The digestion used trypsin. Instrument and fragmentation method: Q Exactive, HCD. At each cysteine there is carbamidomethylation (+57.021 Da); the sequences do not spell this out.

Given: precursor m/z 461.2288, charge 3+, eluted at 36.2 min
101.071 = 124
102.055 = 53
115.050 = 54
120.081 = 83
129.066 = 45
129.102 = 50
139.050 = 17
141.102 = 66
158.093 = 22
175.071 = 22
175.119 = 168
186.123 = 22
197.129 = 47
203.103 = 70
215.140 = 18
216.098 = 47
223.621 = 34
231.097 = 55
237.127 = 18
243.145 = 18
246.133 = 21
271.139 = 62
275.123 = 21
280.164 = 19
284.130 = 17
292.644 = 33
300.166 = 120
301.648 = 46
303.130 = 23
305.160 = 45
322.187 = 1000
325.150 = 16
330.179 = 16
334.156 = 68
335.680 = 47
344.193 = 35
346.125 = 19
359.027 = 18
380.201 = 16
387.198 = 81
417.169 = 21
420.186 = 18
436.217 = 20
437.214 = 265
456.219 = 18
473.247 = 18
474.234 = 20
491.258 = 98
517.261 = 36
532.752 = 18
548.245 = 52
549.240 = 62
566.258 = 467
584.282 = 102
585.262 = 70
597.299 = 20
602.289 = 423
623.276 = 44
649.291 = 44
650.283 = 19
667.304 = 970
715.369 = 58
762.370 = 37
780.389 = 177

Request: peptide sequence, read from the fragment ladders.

The neutral mass calculated from the precursor m/z 461.2288 and charge 3+ is 1380.665 Da.

Stepping through the y ions from the C-terminus, beginning from water plus a proton (19.018):
y1 175.119: +156.101 = R
y2 322.187: +147.068 = F
y3 437.214: +115.027 = D
y4 566.258: +129.044 = E
y5 667.304: +101.046 = T
y6 780.389: +113.085 = L/I
What is left from the last y ion to MH+: 601.28 = a stretch that the mass alone does not identify

b series from the N-terminal end, starting value H+ (1.007):
b2 300.166: +299.159 = a gap consistent with L/I + W
b3 387.198: +87.032 = S
b4 474.234: +87.036 = S
b5 602.289: +128.055 = Q
b6 715.369: +113.080 = L/I

So far the sequence reads (299.159 Da)SSQLTEDFR, with masses in place of the unread parts. L stands for leucine or isoleucine, which have the same mass.

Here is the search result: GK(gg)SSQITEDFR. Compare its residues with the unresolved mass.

Gap 299.159 -> GK(gg) (299.159)
The whole peptide comes to 1380.663 Da, against 1380.665 measured.

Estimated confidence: very high
Identified fragments: 101.071 (imm(Q)); 102.055 (imm(E)); 120.081 (imm(F)); 158.093 (y(1)-NH3); 175.071 (internal-SS); 175.119 (y(1)); 197.129 (internal-IT-H2O); 203.103 (internal-TE-CO); 215.140 (internal-IT); 216.098 (internal-SQ); 231.097 (internal-TE); 292.644 (b(5)-H2O 2+); 300.166 (b(2)); 301.648 (b(5) 2+); 303.130 (internal-SSQ); 305.160 (y(2)-NH3); 322.187 (y(2)); 325.150 (y(5)-H2O 2+); 330.179 (internal-K(gg)S); 334.156 (y(5) 2+); 346.125 (internal-TED); 387.198 (b(3)); 420.186 (y(3)-NH3); 437.214 (y(3)); 456.219 (b(4)-H2O); 474.234 (b(4)); 532.752 (y(9)-H2O 2+); 548.245 (y(4)-H2O); 566.258 (y(4)); 584.282 (b(5)-H2O); 585.262 (b(5)-NH3); 602.289 (b(5)); 649.291 (y(5)-H2O); 650.283 (y(5)-NH3); 667.304 (y(5)); 715.369 (b(6)); 780.389 (y(6))